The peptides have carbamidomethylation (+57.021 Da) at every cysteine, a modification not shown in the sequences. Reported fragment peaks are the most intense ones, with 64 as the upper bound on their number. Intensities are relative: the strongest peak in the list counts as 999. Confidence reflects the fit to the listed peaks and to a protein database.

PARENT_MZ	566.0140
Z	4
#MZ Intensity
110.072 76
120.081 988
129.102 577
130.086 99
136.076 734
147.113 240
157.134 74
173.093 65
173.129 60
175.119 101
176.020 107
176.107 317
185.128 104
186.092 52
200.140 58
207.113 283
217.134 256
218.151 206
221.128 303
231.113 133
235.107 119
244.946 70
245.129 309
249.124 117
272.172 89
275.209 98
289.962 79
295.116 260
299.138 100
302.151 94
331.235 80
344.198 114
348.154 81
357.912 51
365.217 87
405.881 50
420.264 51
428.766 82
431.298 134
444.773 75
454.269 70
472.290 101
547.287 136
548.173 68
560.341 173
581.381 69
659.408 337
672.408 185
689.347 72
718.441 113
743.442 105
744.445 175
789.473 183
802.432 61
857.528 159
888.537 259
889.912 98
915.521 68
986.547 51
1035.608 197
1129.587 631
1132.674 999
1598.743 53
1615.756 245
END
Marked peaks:
147.113: y(1) +K
275.209: y(2) +K
431.298: y(4) +GV
560.341: y(5) +E
659.408: y(6) +V
1615.756: y(18)
889.912: y(19)++ +Y
249.124: b(2) +FT
129.102: y(1)-H2O
130.086: y(1)-NH3
1598.743: y(18)-NH3
231.113: b(2)-H2O
302.151: b(3)-H2O
221.128: a(2)
120.081: Imm-F
136.076: Imm-Y
Possible peptides:
1) FTAYYGGTGSD[-18.0106]GGDDGVVEGVKK, probability 0.10
2) FTAYYGGTGSDGGD[-18.0106]DGVVEGVKK, probability 0.10
3) FTAYYGGTGSDGGDD[-18.0106]GVVEGVKK, probability 0.05
4) FTAYYGGTGS[-18.0106]DGGDDGVVEGVKK, probability 0.05
The doubt is over which residue is modified.
Precursor neutral mass: 2260.027 Da

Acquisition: Sample: Brachypodium distachyon. The proteins underwent trypsin digestion. Tandem mass spectra were obtained on Q Exactive HF. Where isotope peaks gave a fragment's charge, it was converted to its singly charged m/z.